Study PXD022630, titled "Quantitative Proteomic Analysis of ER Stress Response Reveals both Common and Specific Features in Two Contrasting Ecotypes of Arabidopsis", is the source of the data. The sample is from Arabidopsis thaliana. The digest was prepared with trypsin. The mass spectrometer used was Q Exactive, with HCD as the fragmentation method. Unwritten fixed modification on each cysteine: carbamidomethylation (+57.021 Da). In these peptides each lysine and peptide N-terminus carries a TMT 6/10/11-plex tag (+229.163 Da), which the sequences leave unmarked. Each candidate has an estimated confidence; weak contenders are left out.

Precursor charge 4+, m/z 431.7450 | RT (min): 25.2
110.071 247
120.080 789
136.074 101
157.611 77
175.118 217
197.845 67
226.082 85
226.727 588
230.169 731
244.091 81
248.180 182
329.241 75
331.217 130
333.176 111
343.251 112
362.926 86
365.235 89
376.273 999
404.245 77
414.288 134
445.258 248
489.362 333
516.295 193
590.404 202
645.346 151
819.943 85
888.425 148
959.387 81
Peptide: TNAENEFVTIK
Conf.: very high
Elemental formula: C71[13C]8H128N16[15N]2O24; Monoisotopic mass: 1722.9558 Da; Mass error: -2.8 ppm; Share of listed intensity explained: 64%; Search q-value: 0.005; Protein match: Keratin, type II cytoskeletal 1 (KRT1, P04264); Measured neutral mass: 1722.951 Da; Order not fixed by the main ion series: N5-E6, F7-V8
Annotated peaks:
110.071 247 unknown
120.080 789 Imm-F
136.074 101 unknown
157.611 77 unknown
175.118 217 unknown
197.845 67 unknown
226.082 85 int. EN-H2O
226.727 588 unknown
230.169 731 intact tag
244.091 81 int. EN
248.180 182 unknown
329.241 75 unknown
331.217 130 b1
333.176 111 unknown
343.251 112 unknown
362.926 86 unknown
365.235 89 unknown
376.273 999 y1
404.245 77 unknown
414.288 134 unknown
445.258 248 b2
489.362 333 y2
516.295 193 b3
590.404 202 y3
645.346 151 b4
819.943 85 unknown
888.425 148 b6
959.387 81 unknown